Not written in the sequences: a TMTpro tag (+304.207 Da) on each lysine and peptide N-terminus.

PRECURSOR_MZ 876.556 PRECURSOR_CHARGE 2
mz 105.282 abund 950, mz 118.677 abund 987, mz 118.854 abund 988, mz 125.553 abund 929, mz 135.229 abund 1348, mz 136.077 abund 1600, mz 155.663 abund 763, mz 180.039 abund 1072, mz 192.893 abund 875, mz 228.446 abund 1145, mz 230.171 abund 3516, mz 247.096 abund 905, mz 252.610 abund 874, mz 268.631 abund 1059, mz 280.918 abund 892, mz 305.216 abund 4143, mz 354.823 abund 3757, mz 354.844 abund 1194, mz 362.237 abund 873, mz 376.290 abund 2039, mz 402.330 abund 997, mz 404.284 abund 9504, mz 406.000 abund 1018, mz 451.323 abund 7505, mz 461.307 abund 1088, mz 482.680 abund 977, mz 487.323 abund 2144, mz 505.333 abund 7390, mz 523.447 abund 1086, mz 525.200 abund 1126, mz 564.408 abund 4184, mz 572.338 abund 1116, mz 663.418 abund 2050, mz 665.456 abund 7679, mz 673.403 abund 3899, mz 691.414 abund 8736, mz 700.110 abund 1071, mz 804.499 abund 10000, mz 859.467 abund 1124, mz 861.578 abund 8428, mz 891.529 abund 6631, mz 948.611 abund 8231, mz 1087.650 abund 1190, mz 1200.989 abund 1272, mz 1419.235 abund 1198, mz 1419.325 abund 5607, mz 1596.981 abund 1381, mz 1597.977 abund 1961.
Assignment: VTWISPVTLK (99%)
Chemical formula: C71[13C]14H140N14[15N]4O20; Bond coverage: 8 of 9; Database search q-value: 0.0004; Protein match: Aldehyde oxidase 1 (Aox1, O54754); Location: 240-249; Stretches of unproven order: P6-V7
Annotated peaks: 451.32 is y_1; 564.41 is y_2; 665.46 is y_3; 861.58 is y_5; 948.61 is y_6; 404.28 is b_1; 505.33 is b_2; 691.41 is b_3; 804.50 is b_4; 891.53 is b_5; 1087.65 is b_7; 487.32 is b_2-H2O; 673.40 is b_3-H2O; 376.29 is a_1; 663.42 is a_3; 305.22 is intact tag

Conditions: Species sampled: Mus musculus. The study examines how protein solubility (the insoluble proteome) changes in mouse white adipose tissue with aging. Soluble and insoluble tissue fractions were labeled with 18-plex TMT, pooled into one mix, and analyzed as a series of basic pH reverse phase fractions. The sample: run type: fraction series; material: white adipose tissue; fraction: basic pH reverse phase fraction 12. Protein digestion was performed with trypsin. Run on Q Exactive HF, fragmented with HCD.